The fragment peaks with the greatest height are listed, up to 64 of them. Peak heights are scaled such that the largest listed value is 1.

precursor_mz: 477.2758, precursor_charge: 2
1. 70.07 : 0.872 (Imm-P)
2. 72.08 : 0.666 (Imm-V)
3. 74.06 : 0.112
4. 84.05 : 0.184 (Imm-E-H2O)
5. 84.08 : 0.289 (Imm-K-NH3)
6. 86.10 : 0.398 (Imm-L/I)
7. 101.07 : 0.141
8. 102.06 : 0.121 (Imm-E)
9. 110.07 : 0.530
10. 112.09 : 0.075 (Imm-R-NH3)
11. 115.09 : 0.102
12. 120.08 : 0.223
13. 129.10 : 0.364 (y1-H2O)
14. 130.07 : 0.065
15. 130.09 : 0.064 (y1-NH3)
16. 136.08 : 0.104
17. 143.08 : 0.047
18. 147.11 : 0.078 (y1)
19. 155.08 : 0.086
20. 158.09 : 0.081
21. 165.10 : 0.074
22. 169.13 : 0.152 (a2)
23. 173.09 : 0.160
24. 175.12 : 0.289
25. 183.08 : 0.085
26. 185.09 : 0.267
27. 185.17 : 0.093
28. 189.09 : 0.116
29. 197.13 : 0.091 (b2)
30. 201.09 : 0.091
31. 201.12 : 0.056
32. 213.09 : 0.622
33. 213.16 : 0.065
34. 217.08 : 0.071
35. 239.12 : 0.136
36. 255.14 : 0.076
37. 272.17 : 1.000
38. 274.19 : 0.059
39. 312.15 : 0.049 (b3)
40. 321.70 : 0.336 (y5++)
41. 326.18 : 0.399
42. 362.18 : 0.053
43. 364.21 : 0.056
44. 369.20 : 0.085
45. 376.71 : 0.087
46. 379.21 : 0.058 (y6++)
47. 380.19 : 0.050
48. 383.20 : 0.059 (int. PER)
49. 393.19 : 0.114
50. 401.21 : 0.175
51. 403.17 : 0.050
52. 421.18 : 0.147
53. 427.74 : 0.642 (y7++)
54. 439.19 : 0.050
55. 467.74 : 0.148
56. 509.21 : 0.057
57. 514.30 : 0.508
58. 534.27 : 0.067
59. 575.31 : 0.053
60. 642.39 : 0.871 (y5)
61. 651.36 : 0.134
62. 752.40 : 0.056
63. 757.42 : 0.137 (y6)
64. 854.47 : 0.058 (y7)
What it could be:
1. VPDPERLK: almost certain, 98%
PTMs: none; Elemental formula: C42H72N12O13; Calculated mass: 952.5342 Da; Precursor mass error: +3.0 ppm; Share of listed intensity explained: 44%; Protein: Phospho-2-dehydro-3-deoxyheptonate aldolase (OGH68_09270, A0ABY6I3V9); Residues: 153-160; Taxon: Streptomyces peucetius; Precursor neutral mass: 952.537 Da

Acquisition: Organism: Streptomyces peucetius subsp. caesius. The sample was digested using trypsin. Mass spectrometer: Q Exactive HF. Fragmentation method: HCD.